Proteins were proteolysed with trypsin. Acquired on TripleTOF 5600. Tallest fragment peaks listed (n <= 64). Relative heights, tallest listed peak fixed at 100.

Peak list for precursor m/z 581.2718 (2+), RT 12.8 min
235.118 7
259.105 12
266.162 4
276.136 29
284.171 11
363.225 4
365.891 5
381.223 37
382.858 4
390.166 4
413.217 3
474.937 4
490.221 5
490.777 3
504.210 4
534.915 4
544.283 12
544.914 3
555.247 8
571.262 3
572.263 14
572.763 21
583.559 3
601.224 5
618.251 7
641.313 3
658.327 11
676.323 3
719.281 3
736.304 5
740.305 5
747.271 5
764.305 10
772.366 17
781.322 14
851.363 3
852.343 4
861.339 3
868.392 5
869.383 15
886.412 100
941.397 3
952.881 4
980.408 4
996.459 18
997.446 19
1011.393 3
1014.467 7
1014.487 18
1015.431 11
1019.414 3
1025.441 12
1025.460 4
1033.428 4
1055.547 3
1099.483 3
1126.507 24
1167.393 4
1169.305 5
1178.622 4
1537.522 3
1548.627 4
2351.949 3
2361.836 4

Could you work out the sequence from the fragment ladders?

For the precursor at m/z 581.2718 in charge state 2+, the neutral mass is 1160.529 Da.

y-ion series, C-terminus onward, starting at 19.018 (water plus a proton):
y2 284.171: +265.153 = a gap consistent with H + K
y3 381.223: +97.052 = P
y4 544.283: +163.060 = Y
y5 658.327: +114.044 = N
y6 772.366: +114.039 = N
y7 886.412: +114.046 = N
y8 1014.467: +128.055 = Q
From: last y ion; to: whole peptide (MH+); difference: 147.07 = F

b ladder (N-terminus first), start = proton (1.007):
b2 276.136: +275.129 = a gap consistent with F + Q, or K + M(+15.99)
b4 504.210: +228.074 = a gap consistent with M + P, or N + N
b5 618.251: +114.041 = N
b6 781.322: +163.071 = Y
b8 1015.431: +234.109 = a gap consistent with A + Y, or F + S, or H + P
Step from the last b ion to MH+ less water: 128.09 = K

Given the precursor mass, the b ion at 1015.431 and the y ion at 284.171 break bonds that are 137.06 apart: H

The peptide matched here is FQNNNYPHK; its mass is calculated as 1160.536 Da.

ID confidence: almost certain
Ion assignments: y2 = 284.17; y3 = 381.22; y4 = 544.28; y5 = 658.33; y6 = 772.37; y7 = 886.41; y8 = 1014.47; b2 = 276.14; b4 = 504.21; b5 = 618.25; b6 = 781.32; b8 = 1015.43; y2-H2O = 266.16; y7-NH3 = 869.38; b2-NH3 = 259.11; b5-NH3 = 601.22; b6-NH3 = 764.31; b7-NH3 = 861.34; precursor-H2O++ = 572.26; precursor-NH3++ = 572.76; int PH = 235.12